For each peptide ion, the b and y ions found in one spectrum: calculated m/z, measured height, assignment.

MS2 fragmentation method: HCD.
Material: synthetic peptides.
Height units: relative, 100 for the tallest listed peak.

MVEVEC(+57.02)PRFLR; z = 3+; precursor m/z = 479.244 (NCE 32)
175.1190, 7 <y1>
231.1162, 7 <b2>
288.2030, 1 <y2>
344.7163, 2 <y5^2>
360.1588, 1 <b3>
424.7316, 10 <y6^2>
435.2714, 1 <y3>
459.2272, 1 <b4>
489.2529, 7 <y7^2>
538.7871, 26 <y8^2>
603.3084, 100 <y9^2>
652.8427, 43 <y10^2>
688.4253, 1 <y5>
848.4559, 1 <y6>
977.4985, 1 <y7>

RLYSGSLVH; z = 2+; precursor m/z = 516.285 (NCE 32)
156.0768, 100 <y1>
255.1452, 10 <y2>
270.1924, 1 <b2>
332.6743, 1 <b6^2>
368.2292, 1 <y3>
389.2163, 1 <b7^2>
433.2558, 1 <b3>
455.2613, 1 <y4>
520.2878, 1 <b4>
577.3093, 2 <b5>
599.3148, 1 <y6>
664.3413, 14 <b6>
762.3781, 1 <y7>
777.4254, 31 <b7>
875.4622, 1 <y8>
876.4938, 39 <b8>

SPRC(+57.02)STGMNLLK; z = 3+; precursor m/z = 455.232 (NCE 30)
147.1128, 51 <y1>
185.0921, 4 <b2>
251.1156, 13 <b4^2>
260.1969, 27 <y2>
294.6316, 6 <b5^2>
309.6858, 4 <y5^2>
341.1932, 2 <b3>
373.2809, 13 <y3>
373.6661, 2 <b7^2>
388.7204, 1 <y7^2>
487.3239, 41 <y4>
496.2079, 8 <b9^2>
501.2238, 22 <b4>
588.2559, 23 <b5>
590.3022, 14 <y10^2>
618.3643, 23 <y5>
638.8287, 33 <y11^2>
675.3858, 100 <y6>
689.3035, 7 <b6>
746.3250, 22 <b7>
776.4335, 19 <y7>
877.3655, 6 <b8>
991.4084, 8 <b9>
1104.4924, 2 <b10>

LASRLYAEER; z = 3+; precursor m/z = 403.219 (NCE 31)
175.1190, 11 <y1>
185.1284, 3 <b2>
304.1616, 13 <y2>
428.2616, 2 <b4>
433.2041, 3 <y3>
468.7485, 2 <y7^2>
504.2412, 7 <y4>
512.2645, 50 <y8^2>
547.7831, 100 <y9^2>
667.3046, 4 <y5>
780.3887, 4 <y6>

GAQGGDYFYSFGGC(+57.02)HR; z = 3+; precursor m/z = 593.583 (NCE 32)
129.0659, 39 <b2>
175.1190, 22 <y1>
257.1244, 9 <b3>
265.1186, 4 <y4^2>
293.6294, 10 <y5^2>
312.1779, 8 <y2>
314.1459, 5 <b4>
367.1636, 15 <y6^2>
410.6796, 19 <y7^2>
472.2085, 7 <y3>
492.2112, 27 <y8^2>
529.2300, 20 <y4>
565.7454, 20 <y9^2>
586.2515, 87 <y5>
647.2771, 12 <y10^2>
649.2576, 2 <b7>
704.7906, 2 <y11^2>
733.3198, 53 <y6>
761.8121, 24 <y13^2>
796.3260, 2 <b8>
820.3519, 100 <y7>
1130.4836, 20 <y9>
1293.5470, 2 <y10>
1408.5739, 1 <y11>

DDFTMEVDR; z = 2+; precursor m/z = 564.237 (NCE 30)
175.1190, 22 <y1>
231.0612, 27 <b2>
290.1459, 9 <y2>
325.1523, 1 <y5^2>
375.6762, 2 <y6^2>
378.1296, 12 <b3>
389.2143, 20 <y3>
449.2104, 2 <y7^2>
479.1772, 12 <b4>
518.2569, 49 <y4>
649.2974, 89 <y5>
750.3451, 100 <y6>
897.4135, 27 <y7>

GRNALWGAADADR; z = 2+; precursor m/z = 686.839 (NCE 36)
175.1190, 100 <y1>
214.1299, 15 <b2>
328.1728, 13 <b3>
361.1830, 77 <y3>
399.2099, 11 <b4>
512.2939, 22 <b5>
675.3057, 49 <y7>
698.3733, 10 <b6>
755.3947, 9 <b7>
826.4318, 9 <b8>
861.3849, 50 <y8>
974.4690, 12 <y9>
1012.4959, 67 <b10>
1045.5061, 12 <y10>
1159.5491, 16 <y11>
1198.5599, 29 <b12>

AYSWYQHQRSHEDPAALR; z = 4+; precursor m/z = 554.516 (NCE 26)
175.1190, 1 <y1>
235.1077, 10 <b2>
264.1686, 6 <y5^2>
288.2030, 1 <y2>
322.1397, 2 <b3>
359.2401, 2 <y3>
427.2216, 1 <y11^3>
430.2773, 1 <y4>
472.9079, 1 <y12^3>
515.5941, 1 <y13^3>
527.3300, 14 <y5>
563.5782, 3 <b13^3>
569.9485, 11 <y14^3>
576.2994, 1 <y10^2>
619.6082, 1 <b15^3>
631.9750, 14 <y15^3>
640.3287, 2 <y11^2>
642.3569, 1 <y6>
660.9857, 100 <y16^3>
708.8582, 2 <y12^2>
715.3401, 12 <y17^3>
772.8875, 2 <y13^2>
844.8636, 3 <b13^2>
854.4191, 4 <y14^2>
995.4905, 1 <y9>

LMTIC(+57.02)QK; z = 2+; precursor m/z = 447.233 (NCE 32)
147.1128, 6 <y1>
245.1318, 18 <b2>
274.6467, 1 <y4^2>
275.1714, 21 <y2>
325.1705, 1 <y5^2>
346.1795, 5 <b3>
435.2020, 91 <y3>
548.2861, 26 <y4>
649.3338, 100 <y5>
780.3743, 33 <y6>

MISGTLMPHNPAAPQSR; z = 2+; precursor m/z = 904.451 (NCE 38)
175.1190, 28 <y1>
245.1318, 6 <b2>
487.2623, 23 <y4>
489.2492, 4 <y9^2>
490.2330, 7 <b5>
558.2994, 5 <y5>
726.3893, 71 <y7>
840.4323, 32 <y8>
1074.5439, 100 <y10>
1205.5844, 20 <y11>

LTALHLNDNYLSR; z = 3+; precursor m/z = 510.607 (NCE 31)
175.1190, 15 <y1>
215.1390, 35 <b2>
262.1510, 17 <y2>
286.1761, 2 <b3>
375.2350, 33 <y3>
536.3191, 12 <b5>
538.2984, 18 <y4>
566.2807, 80 <y9^2>
578.2933, 4 <b10^2>
622.8228, 22 <y10^2>
634.8353, 6 <b11^2>
652.3413, 20 <y5>
658.3413, 67 <y11^2>
708.8651, 100 <y12^2>
767.3682, 11 <y6>
878.4730, 4 <b8>
881.4112, 36 <y7>
992.5160, 5 <b9>
994.4952, 38 <y8>
1131.5542, 9 <y9>